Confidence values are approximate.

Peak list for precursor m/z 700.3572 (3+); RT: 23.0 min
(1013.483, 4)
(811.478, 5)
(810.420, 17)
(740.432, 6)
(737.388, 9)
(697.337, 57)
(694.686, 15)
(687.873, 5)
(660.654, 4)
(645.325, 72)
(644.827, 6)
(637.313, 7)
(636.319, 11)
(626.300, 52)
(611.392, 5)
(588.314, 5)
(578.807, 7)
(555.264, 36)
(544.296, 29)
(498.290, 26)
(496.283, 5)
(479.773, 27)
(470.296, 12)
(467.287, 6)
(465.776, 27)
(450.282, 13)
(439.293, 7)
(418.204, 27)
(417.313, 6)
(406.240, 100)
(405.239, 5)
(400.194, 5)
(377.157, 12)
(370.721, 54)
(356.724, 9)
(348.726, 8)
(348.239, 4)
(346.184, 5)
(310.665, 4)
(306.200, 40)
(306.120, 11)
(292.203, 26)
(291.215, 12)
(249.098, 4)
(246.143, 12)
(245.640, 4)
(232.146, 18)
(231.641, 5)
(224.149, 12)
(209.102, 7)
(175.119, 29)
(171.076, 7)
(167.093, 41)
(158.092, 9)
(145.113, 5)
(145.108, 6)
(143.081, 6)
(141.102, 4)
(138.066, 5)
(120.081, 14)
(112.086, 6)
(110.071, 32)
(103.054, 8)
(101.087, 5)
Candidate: (itraq4)-K(itraq4)H(cam)EAFESDLAAHQDR
Certainty: 0.90
Competing matches: -
Mods: an iTRAQ 4-plex tag on the N-terminus, an iTRAQ 4-plex tag on K1 and carbamidomethylation on H2; Chemical formula: C84[13C]6H139N27[15N]2O29; Intensity explained: 65%; Bond coverage: 12 of 14; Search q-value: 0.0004; Stretches of unproven order: S7-D8, Q13-D14
Peak identities:
175.119  y1 +R
418.204  y3 +QD
555.264  y4 +H
626.300  y5 +A
697.337  y6 +A
810.420  y7 +L
417.313  b1 +(itraq4)-K(itraq4)
611.392  b2 +H(cam)
306.200  b2(2+)
740.432  b3 +E
370.721  b3(2+)
811.478  b4 +A
406.240  b4(2+)
479.773  b5(2+) +F
544.296  b6(2+) +E
645.325  b8(2+) +SD
737.388  b10(2+) +LA
158.092  y1-NH3
400.194  y3-H2O
578.807  b7-H2O(2+)
636.319  b8-H2O(2+)
694.686  p-NH3(3+)
143.081  AA internal
209.102  AH internal
110.071  imm(H)
112.086  imm(R-NH3)
120.081  imm(F)

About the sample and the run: Material from Homo sapiens was analysed. Pooled tissue disrupted in liquid nitrogen, lysed in 0.5% SDS/100 mM TEAB, BCA assay; serum pooled and depleted with MARS-14 column; iTRAQ labelling; LC-MS/MS on LTQ Orbitrap. The sample: material: brain vessel tissue; groups in itraq mix: control and three intracranial aneurysm subgroups (pooled). The peptides come from proteins digested with trypsin. Tandem mass spectra were obtained on LTQ Orbitrap by means of HCD fragmentation.